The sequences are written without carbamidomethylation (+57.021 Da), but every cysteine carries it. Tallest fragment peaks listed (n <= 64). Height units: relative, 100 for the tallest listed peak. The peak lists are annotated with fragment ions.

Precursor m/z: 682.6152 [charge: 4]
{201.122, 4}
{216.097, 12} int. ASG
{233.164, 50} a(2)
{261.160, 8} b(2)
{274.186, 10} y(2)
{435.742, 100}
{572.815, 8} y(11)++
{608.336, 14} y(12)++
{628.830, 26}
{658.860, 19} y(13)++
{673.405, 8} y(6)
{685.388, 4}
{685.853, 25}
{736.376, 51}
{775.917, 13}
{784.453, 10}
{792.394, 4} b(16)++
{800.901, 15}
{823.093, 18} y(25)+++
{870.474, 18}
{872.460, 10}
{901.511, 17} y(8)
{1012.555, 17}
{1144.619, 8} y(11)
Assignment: LFGSIGTHDIADALTASGVEVAKAEVR
Match probability: 90%
Could also be: none found
Mods: none
Molecular formula: C119H195N33O40
Theoretical neutral mass: 2726.4239 Da
Backbone bonds with an ion: 7 of 26
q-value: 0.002
Protein: Large ribosomal subunit protein bL9 (rplI, Q88DF1)
Residues: 89-115
Measured neutral mass: 2726.432 Da

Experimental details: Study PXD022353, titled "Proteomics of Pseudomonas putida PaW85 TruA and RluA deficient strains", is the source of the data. The sample was taken from Pseudomonas putida KT2440. Recorded for this sample: strain: PaW85 (KT2440 isogenic); material: whole cells; genotype: truA deletion; medium: M9 glucose + casamino acids; time: mid-log phase. Enzyme: trypsin. Instrument used: LTQ Orbitrap XL.